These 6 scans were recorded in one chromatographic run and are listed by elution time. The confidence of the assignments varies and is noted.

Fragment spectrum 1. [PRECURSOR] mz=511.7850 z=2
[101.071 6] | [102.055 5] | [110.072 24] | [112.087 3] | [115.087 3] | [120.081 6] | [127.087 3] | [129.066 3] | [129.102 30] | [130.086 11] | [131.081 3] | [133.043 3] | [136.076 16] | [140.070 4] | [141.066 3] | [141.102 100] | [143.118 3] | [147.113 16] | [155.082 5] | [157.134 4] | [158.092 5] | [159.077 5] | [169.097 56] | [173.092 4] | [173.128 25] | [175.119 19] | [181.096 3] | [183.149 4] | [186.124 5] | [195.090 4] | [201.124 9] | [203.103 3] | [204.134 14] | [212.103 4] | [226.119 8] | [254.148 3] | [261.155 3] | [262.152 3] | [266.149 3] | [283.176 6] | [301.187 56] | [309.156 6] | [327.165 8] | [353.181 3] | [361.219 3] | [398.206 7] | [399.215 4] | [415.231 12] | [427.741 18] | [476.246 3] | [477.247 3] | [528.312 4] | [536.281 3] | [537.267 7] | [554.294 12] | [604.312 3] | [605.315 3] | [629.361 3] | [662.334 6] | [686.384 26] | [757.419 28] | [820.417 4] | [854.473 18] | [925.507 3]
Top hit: PAPAGTLNPGK (confident, 99%)
Modified residues: none; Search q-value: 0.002; Source protein: Valine--tRNA ligase (valS, Q7WHM6); Location: 397-407; Taxon: Bordetella bronchiseptica
Peak labels:
[101.071 6] (internal AG-CO) | [102.055 5] (none) | [110.072 24] (none) | [112.087 3] (none) | [115.087 3] (none) | [120.081 6] (none) | [127.087 3] (internal PG-CO) | [129.066 3] (internal AG) | [129.102 30] (y1-H2O) | [130.086 11] (y1-NH3) | [131.081 3] (internal GT-CO) | [133.043 3] (none) | [136.076 16] (none) | [140.070 4] (none) | [141.066 3] (internal GT-H2O) | [141.102 100] (a2) | [143.118 3] (none) | [147.113 16] (y1) | [155.082 5] (internal PG) | [157.134 4] (none) | [158.092 5] (none) | [159.077 5] (internal GT) | [169.097 56] (b2) | [173.092 4] (none) | [173.128 25] (none) | [175.119 19] (none) | [181.096 3] (none) | [183.149 4] (none) | [186.124 5] (y2-H2O) | [195.090 4] (none) | [201.124 9] (none) | [203.103 3] (none) | [204.134 14] (y2) | [212.103 4] (internal NP) | [226.119 8] (internal PAG) | [254.148 3] (none) | [261.155 3] (none) | [262.152 3] (none) | [266.149 3] (b3) | [283.176 6] (y3-H2O) | [301.187 56] (y3) | [309.156 6] (none) | [327.165 8] (internal PAGT) | [353.181 3] (none) | [361.219 3] (none) | [398.206 7] (y4-NH3) | [399.215 4] (none) | [415.231 12] (y4) | [427.741 18] (y9++) | [476.246 3] (none) | [477.247 3] (b6-H2O) | [528.312 4] (y5) | [536.281 3] (none) | [537.267 7] (none) | [554.294 12] (internal PAGTLN) | [604.312 3] (none) | [605.315 3] (none) | [629.361 3] (y6) | [662.334 6] (none) | [686.384 26] (y7) | [757.419 28] (y8) | [820.417 4] (none) | [854.473 18] (y9) | [925.507 3] (y10)

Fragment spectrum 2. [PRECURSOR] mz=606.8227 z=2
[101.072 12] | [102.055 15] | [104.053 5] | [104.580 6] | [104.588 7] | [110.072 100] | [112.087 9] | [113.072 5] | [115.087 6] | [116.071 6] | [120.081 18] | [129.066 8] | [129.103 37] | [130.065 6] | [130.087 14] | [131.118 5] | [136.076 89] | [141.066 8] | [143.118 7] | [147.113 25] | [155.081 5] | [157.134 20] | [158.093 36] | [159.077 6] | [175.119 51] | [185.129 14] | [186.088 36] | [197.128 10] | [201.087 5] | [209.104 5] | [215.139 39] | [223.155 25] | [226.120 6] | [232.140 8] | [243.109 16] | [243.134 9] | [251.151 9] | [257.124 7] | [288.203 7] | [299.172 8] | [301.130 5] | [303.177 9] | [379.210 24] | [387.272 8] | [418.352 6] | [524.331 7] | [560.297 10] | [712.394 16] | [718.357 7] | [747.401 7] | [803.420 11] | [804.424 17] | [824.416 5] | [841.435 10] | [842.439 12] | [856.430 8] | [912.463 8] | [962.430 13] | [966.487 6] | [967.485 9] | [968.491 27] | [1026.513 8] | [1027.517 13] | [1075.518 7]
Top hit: IANAEGMHVIR via the M+2 peak (confident, 99%)
Modified residues: none; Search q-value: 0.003; Source protein: Glutamine--fructose-6-phosphate aminotransferase [isomerizing] (glmS, Q7WE36); Location: 555-565; Taxon: Bordetella bronchiseptica
Peak labels:
[101.072 12] (none) | [102.055 15] (immonium E) | [104.053 5] (immonium M) | [104.580 6] (none) | [104.588 7] (none) | [110.072 100] (immonium H) | [112.087 9] (immonium R-NH3) | [113.072 5] (none) | [115.087 6] (none) | [116.071 6] (none) | [120.081 18] (none) | [129.066 8] (none) | [129.103 37] (none) | [130.065 6] (none) | [130.087 14] (none) | [131.118 5] (none) | [136.076 89] (none) | [141.066 8] (none) | [143.118 7] (none) | [147.113 25] (none) | [155.081 5] (none) | [157.134 20] (a2) | [158.093 36] (y1-NH3) | [159.077 6] (none) | [175.119 51] (y1) | [185.129 14] (b2) | [186.088 36] (none) | [197.128 10] (none) | [201.087 5] (none) | [209.104 5] (none) | [215.139 39] (none) | [223.155 25] (none) | [226.120 6] (none) | [232.140 8] (none) | [243.109 16] (none) | [243.134 9] (none) | [251.151 9] (none) | [257.124 7] (internal ANA) | [288.203 7] (y2) | [299.172 8] (b3) | [301.130 5] (none) | [303.177 9] (none) | [379.210 24] (none) | [387.272 8] (y3) | [418.352 6] (none) | [524.331 7] (y4) | [560.297 10] (none) | [712.394 16] (y6) | [718.357 7] (none) | [747.401 7] (none) | [803.420 11] (none) | [804.424 17] (none) | [824.416 5] (y7-NH3) | [841.435 10] (y7) | [842.439 12] (y7 iso1) | [856.430 8] (none) | [912.463 8] (none) | [962.430 13] (none) | [966.487 6] (none) | [967.485 9] (none) | [968.491 27] (none) | [1026.513 8] (y9) | [1027.517 13] (y9 iso1) | [1075.518 7] (none)

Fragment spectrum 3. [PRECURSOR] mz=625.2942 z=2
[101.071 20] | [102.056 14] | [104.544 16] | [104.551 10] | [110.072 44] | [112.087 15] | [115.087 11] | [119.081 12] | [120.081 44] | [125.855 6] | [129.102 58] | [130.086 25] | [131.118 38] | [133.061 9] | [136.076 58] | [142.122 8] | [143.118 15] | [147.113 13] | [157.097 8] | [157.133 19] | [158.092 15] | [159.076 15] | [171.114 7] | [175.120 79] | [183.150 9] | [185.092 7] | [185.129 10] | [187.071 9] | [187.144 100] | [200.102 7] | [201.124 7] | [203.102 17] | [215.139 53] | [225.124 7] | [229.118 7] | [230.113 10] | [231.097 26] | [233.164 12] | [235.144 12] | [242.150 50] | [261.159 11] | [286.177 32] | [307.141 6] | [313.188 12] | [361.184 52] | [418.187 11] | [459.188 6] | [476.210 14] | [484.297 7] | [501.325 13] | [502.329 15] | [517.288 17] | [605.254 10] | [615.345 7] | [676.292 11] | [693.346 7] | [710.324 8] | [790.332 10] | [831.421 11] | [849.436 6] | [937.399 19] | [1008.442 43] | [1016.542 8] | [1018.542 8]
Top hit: IQAFNAEN(+0.98)GER (confident, 99%)
Modified residues: deamidation on N8; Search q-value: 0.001; Source protein: Outer membrane protein assembly factor BamB (bamB, A0ABR4RC21); Location: 162-172; Taxon: Bordetella bronchiseptica
Peak labels:
[101.071 20] (immonium Q) | [102.056 14] (immonium E) | [104.544 16] (none) | [104.551 10] (none) | [110.072 44] (none) | [112.087 15] (immonium R-NH3) | [115.087 11] (none) | [119.081 12] (none) | [120.081 44] (immonium F) | [125.855 6] (none) | [129.102 58] (none) | [130.086 25] (none) | [131.118 38] (none) | [133.061 9] (none) | [136.076 58] (none) | [142.122 8] (none) | [143.118 15] (none) | [147.113 13] (none) | [157.097 8] (none) | [157.133 19] (none) | [158.092 15] (y1-NH3) | [159.076 15] (none) | [171.114 7] (none) | [175.120 79] (y1) | [183.150 9] (none) | [185.092 7] (none) | [185.129 10] (none) | [187.071 9] (none) | [187.144 100] (none) | [200.102 7] (none) | [201.124 7] (none) | [203.102 17] (none) | [215.139 53] (none) | [225.124 7] (b2-NH3) | [229.118 7] (none) | [230.113 10] (none) | [231.097 26] (none) | [233.164 12] (none) | [235.144 12] (none) | [242.150 50] (b2) | [261.159 11] (none) | [286.177 32] (none) | [307.141 6] (none) | [313.188 12] (b3) | [361.184 52] (y3) | [418.187 11] (none) | [459.188 6] (y4-NH3) | [476.210 14] (y4) | [484.297 7] (none) | [501.325 13] (none) | [502.329 15] (none) | [517.288 17] (none) | [605.254 10] (y5) | [615.345 7] (none) | [676.292 11] (y6) | [693.346 7] (none) | [710.324 8] (none) | [790.332 10] (y7) | [831.421 11] (none) | [849.436 6] (none) | [937.399 19] (y8) | [1008.442 43] (y9) | [1016.542 8] (none) | [1018.542 8] (none)

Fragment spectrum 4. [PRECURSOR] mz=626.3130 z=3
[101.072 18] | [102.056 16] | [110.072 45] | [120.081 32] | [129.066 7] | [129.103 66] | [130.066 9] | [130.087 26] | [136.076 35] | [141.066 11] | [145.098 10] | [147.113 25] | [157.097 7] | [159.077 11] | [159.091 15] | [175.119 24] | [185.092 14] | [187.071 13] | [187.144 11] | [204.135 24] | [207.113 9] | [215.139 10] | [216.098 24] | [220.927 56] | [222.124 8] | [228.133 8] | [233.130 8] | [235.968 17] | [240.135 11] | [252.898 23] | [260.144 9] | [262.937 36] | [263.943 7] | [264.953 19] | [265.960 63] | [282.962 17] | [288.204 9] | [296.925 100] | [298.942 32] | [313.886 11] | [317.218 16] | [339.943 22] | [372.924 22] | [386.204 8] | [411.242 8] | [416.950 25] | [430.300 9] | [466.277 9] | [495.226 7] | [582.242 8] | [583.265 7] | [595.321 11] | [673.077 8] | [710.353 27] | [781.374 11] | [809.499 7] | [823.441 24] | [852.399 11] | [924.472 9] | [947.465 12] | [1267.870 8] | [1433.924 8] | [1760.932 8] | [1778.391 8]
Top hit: GE(+14.02)LHC(+57.02)IGATTLDEYRK (unlikely, 35%)
Peak labels:
[101.072 18] (none) | [102.056 16] (immonium E) | [110.072 45] (immonium H) | [120.081 32] (none) | [129.066 7] (none) | [129.103 66] (y1-H2O) | [130.066 9] (none) | [130.087 26] (y1-NH3) | [136.076 35] (immonium Y) | [141.066 11] (none) | [145.098 10] (none) | [147.113 25] (y1) | [157.097 7] (none) | [159.077 11] (none) | [159.091 15] (none) | [175.119 24] (none) | [185.092 14] (none) | [187.071 13] (none) | [187.144 11] (none) | [204.135 24] (none) | [207.113 9] (none) | [215.139 10] (none) | [216.098 24] (none) | [220.927 56] (none) | [222.124 8] (none) | [228.133 8] (none) | [233.130 8] (none) | [235.968 17] (none) | [240.135 11] (none) | [252.898 23] (none) | [260.144 9] (none) | [262.937 36] (none) | [263.943 7] (none) | [264.953 19] (none) | [265.960 63] (none) | [282.962 17] (none) | [288.204 9] (none) | [296.925 100] (none) | [298.942 32] (none) | [313.886 11] (none) | [317.218 16] (none) | [339.943 22] (none) | [372.924 22] (none) | [386.204 8] (none) | [411.242 8] (none) | [416.950 25] (none) | [430.300 9] (none) | [466.277 9] (y3) | [495.226 7] (none) | [582.242 8] (none) | [583.265 7] (none) | [595.321 11] (y4) | [673.077 8] (none) | [710.353 27] (y5) | [781.374 11] (b7) | [809.499 7] (none) | [823.441 24] (y6) | [852.399 11] (b8) | [924.472 9] (y7) | [947.465 12] (none) | [1267.870 8] (none) | [1433.924 8] (none) | [1760.932 8] (none) | [1778.391 8] (none)

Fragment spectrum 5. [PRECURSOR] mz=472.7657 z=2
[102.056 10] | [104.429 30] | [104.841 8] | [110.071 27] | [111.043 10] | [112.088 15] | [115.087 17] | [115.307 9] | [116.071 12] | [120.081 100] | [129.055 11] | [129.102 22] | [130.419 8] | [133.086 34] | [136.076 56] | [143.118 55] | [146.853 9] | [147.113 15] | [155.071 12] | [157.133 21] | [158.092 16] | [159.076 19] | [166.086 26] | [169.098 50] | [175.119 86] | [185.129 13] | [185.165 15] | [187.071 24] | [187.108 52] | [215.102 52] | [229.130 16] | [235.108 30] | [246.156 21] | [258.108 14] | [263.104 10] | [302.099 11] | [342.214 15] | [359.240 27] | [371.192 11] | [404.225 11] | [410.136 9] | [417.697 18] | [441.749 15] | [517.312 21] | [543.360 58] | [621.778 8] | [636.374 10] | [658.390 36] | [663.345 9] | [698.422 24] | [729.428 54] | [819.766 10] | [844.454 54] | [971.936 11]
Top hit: VDADALLAR via the M+1 peak (confident, 99%)
Modified residues: none; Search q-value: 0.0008; Source protein: Amino-acid acetyltransferase (argA, A0ABR4RHQ3); Location: 241-249; Taxon: Bordetella bronchiseptica
Peak labels:
[102.056 10] (none) | [104.429 30] (none) | [104.841 8] (none) | [110.071 27] (none) | [111.043 10] (none) | [112.088 15] (immonium R-NH3) | [115.087 17] (none) | [115.307 9] (none) | [116.071 12] (none) | [120.081 100] (none) | [129.055 11] (none) | [129.102 22] (none) | [130.419 8] (none) | [133.086 34] (none) | [136.076 56] (none) | [143.118 55] (none) | [146.853 9] (none) | [147.113 15] (none) | [155.071 12] (none) | [157.133 21] (none) | [158.092 16] (y1-NH3) | [159.076 19] (none) | [166.086 26] (none) | [169.098 50] (none) | [175.119 86] (y1) | [185.129 13] (none) | [185.165 15] (none) | [187.071 24] (none) | [187.108 52] (a2) | [215.102 52] (b2) | [229.130 16] (y2-NH3) | [235.108 30] (none) | [246.156 21] (y2) | [258.108 14] (internal ADA) | [263.104 10] (none) | [302.099 11] (internal DAD) | [342.214 15] (y3-NH3) | [359.240 27] (y3) | [371.192 11] (internal ADAL) | [404.225 11] (none) | [410.136 9] (none) | [417.697 18] (none) | [441.749 15] (none) | [517.312 21] (none) | [543.360 58] (y5) | [621.778 8] (none) | [636.374 10] (none) | [658.390 36] (y6) | [663.345 9] (none) | [698.422 24] (none) | [729.428 54] (y7) | [819.766 10] (none) | [844.454 54] (y8) | [971.936 11] (none)

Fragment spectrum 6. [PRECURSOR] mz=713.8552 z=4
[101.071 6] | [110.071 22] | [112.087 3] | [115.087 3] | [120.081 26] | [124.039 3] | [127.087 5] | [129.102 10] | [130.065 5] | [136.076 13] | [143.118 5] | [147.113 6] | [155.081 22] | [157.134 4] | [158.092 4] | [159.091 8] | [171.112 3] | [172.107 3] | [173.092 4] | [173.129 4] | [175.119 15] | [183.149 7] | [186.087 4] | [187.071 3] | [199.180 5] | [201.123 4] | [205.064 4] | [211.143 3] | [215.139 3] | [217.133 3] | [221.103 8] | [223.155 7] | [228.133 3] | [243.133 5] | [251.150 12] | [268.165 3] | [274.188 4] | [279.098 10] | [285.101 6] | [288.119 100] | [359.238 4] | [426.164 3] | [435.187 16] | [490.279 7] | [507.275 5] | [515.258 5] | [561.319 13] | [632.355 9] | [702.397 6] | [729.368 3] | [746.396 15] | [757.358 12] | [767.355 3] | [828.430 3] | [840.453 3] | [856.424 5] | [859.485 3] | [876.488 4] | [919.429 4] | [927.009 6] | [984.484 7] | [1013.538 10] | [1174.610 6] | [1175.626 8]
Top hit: RVGSDGGQVQWTHGKEDPGLNAAMLAR via the M+2 peak (probable, 90%)
Modified residues: none; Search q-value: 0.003; Source protein: NlpB/DapX lipoprotein domain protein (L490_1485, A0ABR4RCK1); Location: 205-231; Taxon: Bordetella bronchiseptica
Peak labels:
[101.071 6] (immonium Q) | [110.071 22] (immonium H) | [112.087 3] (immonium R-NH3) | [115.087 3] (none) | [120.081 26] (b2-NH3++) | [124.039 3] (none) | [127.087 5] (none) | [129.102 10] (none) | [130.065 5] (none) | [136.076 13] (none) | [143.118 5] (none) | [147.113 6] (none) | [155.081 22] (none) | [157.134 4] (none) | [158.092 4] (y1-NH3) | [159.091 8] (immonium W) | [171.112 3] (none) | [172.107 3] (none) | [173.092 4] (none) | [173.129 4] (none) | [175.119 15] (y1) | [183.149 7] (none) | [186.087 4] (none) | [187.071 3] (none) | [199.180 5] (none) | [201.123 4] (none) | [205.064 4] (none) | [211.143 3] (none) | [215.139 3] (none) | [217.133 3] (none) | [221.103 8] (none) | [223.155 7] (none) | [228.133 3] (none) | [243.133 5] (none) | [251.150 12] (none) | [268.165 3] (internal PGL) | [274.188 4] (none) | [279.098 10] (none) | [285.101 6] (none) | [288.119 100] (none) | [359.238 4] (y3) | [426.164 3] (none) | [435.187 16] (none) | [490.279 7] (y4) | [507.275 5] (y10++) | [515.258 5] (b5) | [561.319 13] (y5) | [632.355 9] (y6) | [702.397 6] (none) | [729.368 3] (y7-NH3) | [746.396 15] (y7) | [757.358 12] (b8) | [767.355 3] (none) | [828.430 3] (a9) | [840.453 3] (none) | [856.424 5] (b9) | [859.485 3] (y8) | [876.488 4] (none) | [919.429 4] (b17++) | [927.009 6] (none) | [984.484 7] (b10) | [1013.538 10] (none) | [1174.610 6] (none) | [1175.626 8] (none)

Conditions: Sampled organism(s): Bordetella bronchiseptica. Sample conditions: material: cells; medium: Stainer-Scholte medium. Digestion was done with trypsin. Note that the instrument was Q Exactive.